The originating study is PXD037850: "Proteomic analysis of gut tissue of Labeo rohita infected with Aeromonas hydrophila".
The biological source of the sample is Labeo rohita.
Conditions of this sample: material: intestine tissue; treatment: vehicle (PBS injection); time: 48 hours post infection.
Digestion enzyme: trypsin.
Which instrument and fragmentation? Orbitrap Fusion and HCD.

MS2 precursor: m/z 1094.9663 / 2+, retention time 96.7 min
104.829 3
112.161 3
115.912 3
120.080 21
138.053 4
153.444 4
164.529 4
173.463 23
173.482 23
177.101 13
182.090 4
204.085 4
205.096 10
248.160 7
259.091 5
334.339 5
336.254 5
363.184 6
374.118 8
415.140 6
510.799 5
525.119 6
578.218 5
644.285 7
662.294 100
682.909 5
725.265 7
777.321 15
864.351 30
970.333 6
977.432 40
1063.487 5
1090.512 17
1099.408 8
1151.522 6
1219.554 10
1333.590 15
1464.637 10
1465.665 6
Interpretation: GFFDEEMNEILSDPSDDTK [0.99]
Mods: none | Chemical formula: C93H137N21O38S | Calculated monoisotopic mass: 2187.9154 Da | Bonds covered: 11 of 18 | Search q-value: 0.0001 | Neutral mass: 2187.918 Da | Residues the ladder does not order: G1-F2, F3-E6, P14-D16, T18-K19
What each peak is:
104.829 3 unassigned
112.161 3 unassigned
115.912 3 unassigned
120.080 21 immonium F
138.053 4 unassigned
153.444 4 unassigned
164.529 4 unassigned
173.463 23 unassigned
173.482 23 unassigned
177.101 13 a2
182.090 4 unassigned
204.085 4 unassigned
205.096 10 b2
248.160 7 y2
259.091 5 internal EE
334.339 5 unassigned
336.254 5 unassigned
363.184 6 y3
374.118 8 internal DEE
415.140 6 internal DPSD
510.799 5 unassigned
525.119 6 unassigned
578.218 5 b5-H2O
644.285 7 y6-H2O
662.294 100 y6
682.909 5 unassigned
725.265 7 b6
777.321 15 y7
864.351 30 y8
970.333 6 b8
977.432 40 y9
1063.487 5 unassigned
1090.512 17 y10
1099.408 8 b9
1151.522 6 unassigned
1219.554 10 y11
1333.590 15 y12
1464.637 10 y13
1465.665 6 unassigned